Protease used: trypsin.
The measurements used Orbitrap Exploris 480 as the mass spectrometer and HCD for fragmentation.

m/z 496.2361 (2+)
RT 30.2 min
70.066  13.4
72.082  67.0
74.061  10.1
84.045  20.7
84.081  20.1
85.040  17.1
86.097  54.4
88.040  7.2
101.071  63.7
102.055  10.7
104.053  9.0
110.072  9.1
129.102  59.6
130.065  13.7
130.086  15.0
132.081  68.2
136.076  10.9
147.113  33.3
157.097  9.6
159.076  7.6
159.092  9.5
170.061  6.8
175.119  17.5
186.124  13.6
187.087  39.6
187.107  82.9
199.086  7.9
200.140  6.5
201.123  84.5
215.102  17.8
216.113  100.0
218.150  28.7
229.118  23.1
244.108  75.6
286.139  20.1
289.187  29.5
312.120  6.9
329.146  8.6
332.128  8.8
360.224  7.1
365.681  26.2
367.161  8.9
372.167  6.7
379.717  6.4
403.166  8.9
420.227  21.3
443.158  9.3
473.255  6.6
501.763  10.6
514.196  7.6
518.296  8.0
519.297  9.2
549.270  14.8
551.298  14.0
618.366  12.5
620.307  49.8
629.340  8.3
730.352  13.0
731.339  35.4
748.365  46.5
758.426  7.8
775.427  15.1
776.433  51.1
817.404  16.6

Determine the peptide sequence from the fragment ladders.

Taking the precursor at m/z 496.2361 with its charge of 2+, we get a neutral mass of 990.458 Da.

With water plus a proton (19.018) as the starting point, the y ladder from the C-terminus reads:
y1 147.113: +128.095 = K
y2 218.150: +71.037 = A
y3 289.187: +71.037 = A
y4 420.227: +131.040 = M
y5 549.270: +129.043 = E
y6 620.307: +71.037 = A
y7 748.365: +128.058 = Q
What is left from the last y ion to MH+: 243.10 = a gap consistent with D + Q, or E + N, or G + W

With a proton (1.007) as the starting point, the b ladder from the N-terminus reads:
b2 244.108: +243.101 = a gap consistent with D + Q, or E + N, or G + W
b3 372.167: +128.059 = Q

Putting the steps together: (243.101 Da)QAEMAAK. This is not a full sequence.

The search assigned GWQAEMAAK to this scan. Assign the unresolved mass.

GW weighs 243.101, for the gap of 243.101.
The whole peptide comes to 990.459 Da, against 990.458 measured.

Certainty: 0.99
Ion assignments: 84.045 imm E-H2O | 84.081 imm K-NH3 | 101.071 imm Q | 102.055 imm E | 104.053 imm M | 129.102 y1-H2O | 130.086 y1-NH3 | 147.113 y1 | 159.092 imm W | 200.140 y2-H2O | 201.123 y2-NH3 | 216.113 a2 | 218.150 y2 | 244.108 b2 | 289.187 y3 | 329.146 internal QAE | 332.128 internal AEM | 365.681 y7-H2O++ | 372.167 b3 | 403.166 internal AEMA | 420.227 y4 | 549.270 y5 | 620.307 y6 | 730.352 y7-H2O | 731.339 y7-NH3 | 748.365 y7